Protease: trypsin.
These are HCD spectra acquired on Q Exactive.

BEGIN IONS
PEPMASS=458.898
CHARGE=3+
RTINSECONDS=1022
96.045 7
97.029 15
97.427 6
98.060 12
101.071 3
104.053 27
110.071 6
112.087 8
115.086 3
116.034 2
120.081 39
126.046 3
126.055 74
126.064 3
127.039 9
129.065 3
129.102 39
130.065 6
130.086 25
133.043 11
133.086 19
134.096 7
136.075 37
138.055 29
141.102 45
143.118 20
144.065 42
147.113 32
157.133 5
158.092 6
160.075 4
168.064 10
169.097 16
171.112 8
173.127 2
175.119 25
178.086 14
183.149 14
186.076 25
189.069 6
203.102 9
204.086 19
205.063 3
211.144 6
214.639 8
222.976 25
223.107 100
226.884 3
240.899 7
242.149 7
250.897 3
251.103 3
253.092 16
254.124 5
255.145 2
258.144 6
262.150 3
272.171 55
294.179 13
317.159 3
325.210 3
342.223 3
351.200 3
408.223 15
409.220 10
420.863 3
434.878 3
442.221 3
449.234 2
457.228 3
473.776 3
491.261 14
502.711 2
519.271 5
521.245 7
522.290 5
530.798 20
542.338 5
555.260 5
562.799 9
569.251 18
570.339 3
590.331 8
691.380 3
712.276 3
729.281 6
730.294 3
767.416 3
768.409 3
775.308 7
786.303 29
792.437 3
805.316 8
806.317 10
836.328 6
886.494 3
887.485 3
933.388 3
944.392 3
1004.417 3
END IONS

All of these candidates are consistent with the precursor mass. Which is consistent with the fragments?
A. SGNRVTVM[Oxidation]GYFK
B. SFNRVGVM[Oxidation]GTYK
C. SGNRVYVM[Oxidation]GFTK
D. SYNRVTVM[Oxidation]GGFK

Answer: D
Matched ions (b and y): 2 for A, 1 for B, 1 for C and 8 for D.

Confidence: 99%
Fragment annotation:
  147.113 y1
  294.179 y2
  351.200 y3
  408.223 y4
  555.260 y5
  562.799 y10++
  251.103 b2
  521.245 b4
  129.102 y1-H2O
  130.086 y1-NH3
  491.261 y5-CH4SO
  590.331 y6-CH4SO
  691.380 y7-CH4SO
  530.798 y10-CH4SO++
  223.107 a2
  104.053 M immonium
  112.087 R-NH3 immonium
  120.081 F immonium
  136.075 Y immonium